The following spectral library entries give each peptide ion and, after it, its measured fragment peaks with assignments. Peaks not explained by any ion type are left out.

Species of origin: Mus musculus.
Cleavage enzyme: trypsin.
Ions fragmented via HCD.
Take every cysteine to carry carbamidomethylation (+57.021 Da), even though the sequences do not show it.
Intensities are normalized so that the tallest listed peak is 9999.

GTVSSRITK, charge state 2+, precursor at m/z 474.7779
#1 101.108, 330 <imm. K>
#2 112.088, 386 <imm. R-NH3>
#3 129.103, 5449 <y1-H2O+>
#4 130.087, 3635 <y1-NH3+>
#5 131.082, 2815 <a2+>
#6 141.066, 809 <b2-H2O+>
#7 147.113, 3620 <y1+>
#8 159.077, 2232 <b2+>
#9 159.113, 367 <int(VS-CO)>
#10 173.129, 1733 <int(TV-CO)>
#11 187.108, 392 <int(VS)>
#12 201.124, 374 <int(TV)>
#13 230.150, 316 <a3+>
#14 240.135, 1598 <b3-H2O+>
#15 248.161, 800 <y2+>
#16 331.173, 731 <int(SSR)>
#17 346.210, 499 <y6++>
#18 395.743, 978 <y7++>
#19 430.241, 537 <int(VSSR)>
#20 588.310, 824 <b6+>
#21 604.378, 1754 <y5+>
#22 673.400, 1511 <y6-H2O+>
#23 674.383, 1166 <y6-NH3+>
#24 691.411, 9999 <y6+>
#25 701.390, 321 <b7+>
#26 772.469, 415 <y7-H2O+>
#27 790.479, 3711 <y7+>
Estimated confidence: firm

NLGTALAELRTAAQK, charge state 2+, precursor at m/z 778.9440
#1 101.071, 507 <imm. Q>
#2 102.055, 663 <imm. E>
#3 129.102, 2583 <y1-H2O+>
#4 130.086, 2335 <y1-NH3+>
#5 147.113, 3327 <y1+>
#6 159.077, 559 <int(GT)>
#7 200.140, 9999 <a2+>
#8 211.108, 984 <b2-NH3+>
#9 212.103, 1288 <int(GTA-H2O)>
#10 228.134, 6137 <b2+>
#11 230.114, 370 <int(GTA)>
#12 243.134, 445 <int(EL)>
#13 257.161, 646 <a3+>
#14 258.145, 1072 <y2-NH3+>
#15 268.129, 523 <b3-NH3+>
#16 275.171, 408 <y2+>
#17 285.156, 1459 <b3+>
#18 343.198, 380 <int(LGTA)>
#19 346.208, 790 <y3+>
#20 357.213, 723 <int(TALA)>
#21 368.193, 1075 <b4-H2O+>
#22 386.203, 596 <b4+>
#23 439.230, 1133 <b5-H2O+>
#24 440.213, 771 <b5-NH3+>
#25 457.239, 704 <b5+>
#26 518.294, 381 <y5+>
#27 665.378, 1028 <y13++>
#28 674.396, 804 <y6+>
#29 721.918, 402 <y14++>
#30 787.478, 2573 <y7+>
#31 899.496, 397 <y8-NH3+>
#32 916.523, 1881 <y8+>
#33 970.534, 529 <y9-NH3+>
#34 987.559, 4545 <y9+>
#35 1100.642, 2441 <y10+>
#36 1171.680, 2077 <y11+>
#37 1254.715, 518 <y12-H2O+>
#38 1272.725, 806 <y12+>
#39 1329.748, 2856 <y13+>
#40 1410.761, 521 <b14+>
Estimated confidence: firm

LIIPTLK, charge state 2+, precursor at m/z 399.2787
#1 129.102, 1744 <y1-H2O+>
#2 130.087, 768 <y1-NH3+>
#3 147.113, 1844 <y1+>
#4 171.113, 522 <int(PT-CO)>
#5 181.097, 1913 <int(PT-H2O)>
#6 183.149, 586 <int(IP-CO)>
#7 187.144, 432 <int(TL-CO)>
#8 199.108, 1417 <int(PT)>
#9 199.181, 9999 <a2+>
#10 211.144, 656 <int(IP)>
#11 215.139, 191 <int(TL)>
#12 227.176, 3142 <b2+>
#13 229.653, 202 <y4++>
#14 242.186, 598 <y2-H2O+>
#15 260.197, 2524 <y2+>
#16 294.181, 2171 <int(IPT-H2O)>
#17 312.192, 1750 <int(IPT)>
#18 343.234, 563 <y3-H2O+>
#19 361.245, 1291 <y3+>
#20 425.276, 471 <int(IIPT)>
#21 440.287, 1286 <y4-H2O+>
#22 458.297, 6367 <y4+>
#23 553.371, 529 <y5-H2O+>
#24 571.382, 2834 <y5+>
#25 684.464, 341 <y6+>
Estimated confidence: good

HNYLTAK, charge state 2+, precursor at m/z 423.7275
#1 101.108, 254 <imm. K>
#2 110.072, 9999 <imm. H>
#3 129.102, 5019 <y1-H2O+>
#4 130.086, 3979 <y1-NH3+>
#5 136.076, 982 <imm. Y>
#6 145.097, 266 <int(TA-CO)>
#7 147.113, 3144 <y1+>
#8 173.092, 189 <int(TA)>
#9 197.129, 499 <int(LT-H2O)>
#10 200.139, 379 <y2-H2O+>
#11 201.123, 287 <y2-NH3+>
#12 215.139, 464 <int(LT)>
#13 218.150, 1311 <y2+>
#14 224.114, 225 <a2+>
#15 234.099, 222 <b2-H2O+>
#16 235.083, 821 <b2-NH3+>
#17 249.160, 365 <int(YL-CO)>
#18 250.118, 1211 <int(NY-CO)>
#19 252.109, 2971 <b2+>
#20 277.154, 179 <int(YL)>
#21 278.113, 1069 <int(NY)>
#22 301.188, 124 <y3-H2O+>
#23 306.150, 193 <b5-H2O++>
#24 319.197, 1031 <y3+>
#25 391.197, 581 <int(NYL)>
#26 397.162, 1666 <b3-H2O+>
#27 398.146, 126 <b3-NH3+>
#28 414.273, 142 <y4-H2O+>
#29 415.172, 2093 <b3+>
#30 432.281, 355 <y4+>
#31 500.261, 227 <a4+>
#32 528.256, 652 <b4+>
#33 595.344, 207 <y5+>
#34 611.293, 735 <b5-H2O+>
#35 709.387, 383 <y6+>
Estimated confidence: firm

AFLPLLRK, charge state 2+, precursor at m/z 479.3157
#1 112.087, 402 <imm. R-NH3>
#2 120.081, 6054 <imm. F>
#3 129.102, 5488 <y1-H2O+>
#4 130.086, 1330 <y1-NH3+>
#5 147.113, 1816 <y1+>
#6 183.149, 1173 <int(LP-CO)>
#7 191.118, 7802 <a2+>
#8 211.144, 1200 <int(LP)>
#9 219.113, 5839 <b2+>
#10 286.187, 383 <y2-NH3+>
#11 313.721, 2717 <y5++>
#12 324.228, 309 <int(LPL)>
#13 370.263, 299 <y6++>
#14 399.271, 401 <y3-NH3+>
#15 416.298, 826 <y3+>
#16 529.382, 1489 <y4+>
#17 609.408, 855 <y5-NH3+>
#18 626.435, 9999 <y5+>
#19 739.518, 1432 <y6+>
Estimated confidence: firm